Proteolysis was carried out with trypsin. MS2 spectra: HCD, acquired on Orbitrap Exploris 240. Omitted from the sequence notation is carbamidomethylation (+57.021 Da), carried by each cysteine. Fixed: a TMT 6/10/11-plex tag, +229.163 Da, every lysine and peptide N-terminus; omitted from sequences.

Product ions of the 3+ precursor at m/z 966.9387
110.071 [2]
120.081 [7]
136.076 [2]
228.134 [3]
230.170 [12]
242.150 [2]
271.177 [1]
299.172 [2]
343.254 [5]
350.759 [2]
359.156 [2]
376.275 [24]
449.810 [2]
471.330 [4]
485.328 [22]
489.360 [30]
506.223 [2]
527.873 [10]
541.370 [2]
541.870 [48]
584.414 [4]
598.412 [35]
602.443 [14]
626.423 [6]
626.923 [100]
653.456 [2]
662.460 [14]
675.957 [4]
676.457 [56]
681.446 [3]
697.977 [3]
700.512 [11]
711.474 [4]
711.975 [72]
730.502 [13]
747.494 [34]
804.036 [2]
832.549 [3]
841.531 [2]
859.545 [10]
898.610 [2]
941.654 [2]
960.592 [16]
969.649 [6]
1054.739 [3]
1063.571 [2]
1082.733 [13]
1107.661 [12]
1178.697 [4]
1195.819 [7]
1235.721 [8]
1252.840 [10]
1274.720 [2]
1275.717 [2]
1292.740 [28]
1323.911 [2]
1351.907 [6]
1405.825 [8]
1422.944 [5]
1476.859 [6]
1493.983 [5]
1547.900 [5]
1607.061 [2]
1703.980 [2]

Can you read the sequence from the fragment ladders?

The 3+ precursor at m/z 966.9387 corresponds to a neutral mass of 2897.794 Da.

Start at 19.018 (water plus a proton) and follow the y series from the C-terminus:
y1 376.275: +357.257 = K(+229.16)
y2 489.360: +113.085 = L/I
y3 602.443: +113.083 = L/I
y4 730.502: +128.059 = Q
y5 859.545: +129.043 = E
y6 960.592: +101.047 = T
y7 1107.661: +147.069 = F
y8 1178.697: +71.036 = A
y9 1235.721: +57.024 = G
y10 1292.740: +57.019 = G
y11 1405.825: +113.085 = L/I
y12 1476.859: +71.034 = A
y13 1547.900: +71.041 = A
y15 1703.980: +156.080 = possibly G + V (order not shown)
Last y ion to whole peptide (MH+): 1194.82 = a stretch of undetermined residues

Take a proton (1.007) as the start and read the b series from the N-terminus:
b1 343.254: +342.247 = L/I with the terminal +229.16
b2 700.512: +357.258 = K(+229.16)
b4 898.610: +198.098 = possibly P + T (order not shown)
b5 969.649: +71.039 = A
b6 1082.733: +113.084 = L/I
b7 1195.819: +113.086 = L/I
b8 1252.840: +57.021 = G
b9 1351.907: +99.067 = V
b10 1422.944: +71.037 = A
b11 1493.983: +71.039 = A
b12 1607.061: +113.078 = L/I

These singly charged ions give only part of the sequence: LK<gap 198.098>ALLGVAALGGAFTEQLLK. Any L could be I.

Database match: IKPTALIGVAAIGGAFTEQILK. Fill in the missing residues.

198.098 Da is PT, whose residues add up to 198.100.
The peptide's calculated mass is 2897.793 Da.

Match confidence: secure
Peak identities: 376.28 [y1] | 489.36 [y2] | 602.44 [y3] | 730.50 [y4] | 859.55 [y5] | 960.59 [y6] | 1107.66 [y7] | 1178.70 [y8] | 1235.72 [y9] | 1292.74 [y10] | 1405.83 [y11] | 1476.86 [y12] | 1547.90 [y13] | 1703.98 [y15] | 343.25 [b1] | 700.51 [b2] | 350.76 [b2++] | 898.61 [b4] | 449.81 [b4++] | 969.65 [b5] | 485.33 [b5++] | 1082.73 [b6] | 541.87 [b6++] | 1195.82 [b7] | 598.41 [b7++] | 1252.84 [b8] | 626.92 [b8++] | 1351.91 [b9] | 676.46 [b9++] | 1422.94 [b10] | 711.98 [b10++] | 1493.98 [b11] | 747.49 [b11++] | 1607.06 [b12] | 804.04 [b12++] | 832.55 [b13++] | 841.53 [y5-H2O] | 1274.72 [y10-H2O] | 1275.72 [y10-NH3] | 941.65 [a5] | 1054.74 [a6] | 1323.91 [a9] | 228.13 [int GVA] | 242.15 [int QI] | 299.17 [int GVAA] | 359.16 [int TEQ] | 506.22 [int FTEQ] | 120.08 [imm(F)] | 230.17 [cleaved tag]